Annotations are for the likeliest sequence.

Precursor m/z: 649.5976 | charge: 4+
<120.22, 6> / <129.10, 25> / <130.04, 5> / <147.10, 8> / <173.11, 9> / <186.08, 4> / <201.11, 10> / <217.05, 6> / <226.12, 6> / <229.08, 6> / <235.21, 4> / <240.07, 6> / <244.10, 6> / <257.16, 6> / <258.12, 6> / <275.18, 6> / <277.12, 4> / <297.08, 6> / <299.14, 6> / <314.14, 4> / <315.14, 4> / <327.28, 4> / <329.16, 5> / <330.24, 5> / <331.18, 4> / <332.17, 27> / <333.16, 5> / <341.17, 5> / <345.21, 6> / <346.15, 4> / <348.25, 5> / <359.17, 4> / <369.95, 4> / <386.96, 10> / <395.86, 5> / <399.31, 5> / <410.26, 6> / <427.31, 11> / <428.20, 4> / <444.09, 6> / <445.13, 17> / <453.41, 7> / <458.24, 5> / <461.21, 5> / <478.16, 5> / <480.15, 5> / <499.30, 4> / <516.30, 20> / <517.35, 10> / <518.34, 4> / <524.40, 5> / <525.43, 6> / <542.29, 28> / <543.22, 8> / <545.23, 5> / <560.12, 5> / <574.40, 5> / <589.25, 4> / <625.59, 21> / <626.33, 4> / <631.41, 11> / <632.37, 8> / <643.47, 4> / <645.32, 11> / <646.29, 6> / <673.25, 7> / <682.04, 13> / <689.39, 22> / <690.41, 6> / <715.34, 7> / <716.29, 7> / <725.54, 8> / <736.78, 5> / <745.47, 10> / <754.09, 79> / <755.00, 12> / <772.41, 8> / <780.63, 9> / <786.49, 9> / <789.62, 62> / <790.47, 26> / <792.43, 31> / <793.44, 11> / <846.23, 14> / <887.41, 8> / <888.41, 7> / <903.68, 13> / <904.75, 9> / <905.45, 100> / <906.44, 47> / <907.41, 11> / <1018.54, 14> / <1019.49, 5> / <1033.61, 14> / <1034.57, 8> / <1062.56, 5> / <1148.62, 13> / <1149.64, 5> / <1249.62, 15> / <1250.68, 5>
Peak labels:
- 905.45: y8 or b8
- 754.09: y14^2
- 789.62: y15^2
- 792.43: y7
- 542.29: b5
- 332.17: y3
- 129.10: y1-18
- 689.39: b6
- 625.59: y11^2
- 516.30: y5
- 445.13: y4
- 1249.62: y11
- 1018.54: b9
- 846.23: y16^2 or b16^2
- 1033.61: y9
- 903.68: y17^2
- 1148.62: y10
- 682.04: y12^2
- 793.44: y7 M+1
- 645.32: y6
- 427.31: b4
- 780.63: y15-18^2
- 725.54: y13^2
- 772.41: b7-18
- 887.41: b8-18 or y8-18
- 543.22: b5 M+1
- 147.10: y1
- 1034.57: y9 M+1
- 120.22: immonium F
- 690.41: b6 M+1
- 275.18: y2
- 257.16: y2-18
- 410.26: b4-17
- 345.21: b6^2
- 226.12: b2-17
- 1019.49: b9 M+1
- 1149.64: y10 M+1
- 1250.68: y11 M+1
- 545.23: b10^2
- 315.14: y3-17
- 499.30: y5-17
Candidate sequences:
1) KNALDFTDLAGSLTDKIFEALGQK	firm
PTMs: none
Molecular formula: C116H187N29O38
Precursor error: +0.8 ppm
Bond coverage: 18 of 23
Organism: Solanum lycopersicum

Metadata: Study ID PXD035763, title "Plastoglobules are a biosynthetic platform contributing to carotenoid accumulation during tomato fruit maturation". Species: Solanum lycopersicum. Enzymatic digestion was performed using trypsin. Acquisition was done on Orbitrap Exploris 480. Fragment m/z values are accurate only to about 0.5.